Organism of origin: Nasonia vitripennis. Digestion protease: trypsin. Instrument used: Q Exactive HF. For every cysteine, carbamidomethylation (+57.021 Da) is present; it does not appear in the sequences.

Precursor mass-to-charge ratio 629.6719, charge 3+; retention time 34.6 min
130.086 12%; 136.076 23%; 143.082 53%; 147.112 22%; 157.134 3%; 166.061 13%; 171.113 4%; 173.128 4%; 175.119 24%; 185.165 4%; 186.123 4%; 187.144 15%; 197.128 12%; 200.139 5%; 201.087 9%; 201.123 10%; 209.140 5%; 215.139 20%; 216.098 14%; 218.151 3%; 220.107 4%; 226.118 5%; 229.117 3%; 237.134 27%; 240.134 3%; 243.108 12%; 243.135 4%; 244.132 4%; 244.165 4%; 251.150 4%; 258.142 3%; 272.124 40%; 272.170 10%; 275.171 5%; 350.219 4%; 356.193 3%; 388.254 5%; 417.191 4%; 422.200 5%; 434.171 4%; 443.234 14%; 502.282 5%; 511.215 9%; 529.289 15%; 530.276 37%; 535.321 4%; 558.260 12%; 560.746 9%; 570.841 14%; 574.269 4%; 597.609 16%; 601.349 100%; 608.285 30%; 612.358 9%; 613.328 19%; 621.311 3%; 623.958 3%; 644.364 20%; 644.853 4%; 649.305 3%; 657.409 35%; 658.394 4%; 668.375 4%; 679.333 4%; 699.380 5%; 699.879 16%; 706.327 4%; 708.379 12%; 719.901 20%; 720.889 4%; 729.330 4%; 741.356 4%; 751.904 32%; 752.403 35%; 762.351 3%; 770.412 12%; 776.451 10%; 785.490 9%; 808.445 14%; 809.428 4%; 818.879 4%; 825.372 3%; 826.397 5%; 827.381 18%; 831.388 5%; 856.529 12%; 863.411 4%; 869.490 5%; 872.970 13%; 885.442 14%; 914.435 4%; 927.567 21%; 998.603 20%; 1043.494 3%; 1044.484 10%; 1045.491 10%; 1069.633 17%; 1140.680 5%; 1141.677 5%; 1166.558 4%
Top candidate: AAELSQM(ox)AAAAAKPQATLK (secure)
PTMs: oxidation on M7 | Elemental formula: C80H139N23O27S | Precursor mass error: +0.4 ppm | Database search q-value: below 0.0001 | Source protein: Splicing factor 3A subunit 1 (A0A7M7G8I3) | Residues: 540-558 | Order taken from the database: K13-L18
Ion assignments:
m/z 147.112: y1
m/z 785.490: y7
m/z 856.529: y8
m/z 927.567: y9
m/z 998.603: y10
m/z 1069.633: y11
m/z 535.321: y11 2+
m/z 1140.680: y12
m/z 570.841: y12 2+
m/z 644.364: y13 2+
m/z 708.379: y14 2+
m/z 751.904: y15 2+
m/z 808.445: y16 2+
m/z 872.970: y17 2+
m/z 143.082: b2
m/z 272.124: b3
m/z 130.086: y1-NH3
m/z 612.358: y13-CH4SO 2+
m/z 699.380: y14-H2O 2+
m/z 699.879: y14-NH3 2+
m/z 719.901: y15-CH4SO 2+
m/z 776.451: y16-CH4SO 2+
m/z 729.330: b7-H2O
m/z 244.132: a3
m/z 434.171: int SQM(ox)A
m/z 752.403: y15 2+ M+1
m/z 1141.677: y12 M+1
Likely co-fragmented peptide: VHLENMGSHDIVDGNPR (3+, m/z 630.63): y1 175.119, b2 237.134, y2 272.170, b3 350.219, y4 443.234, y5 558.260, y7 770.412, y8 885.442, y11 1166.558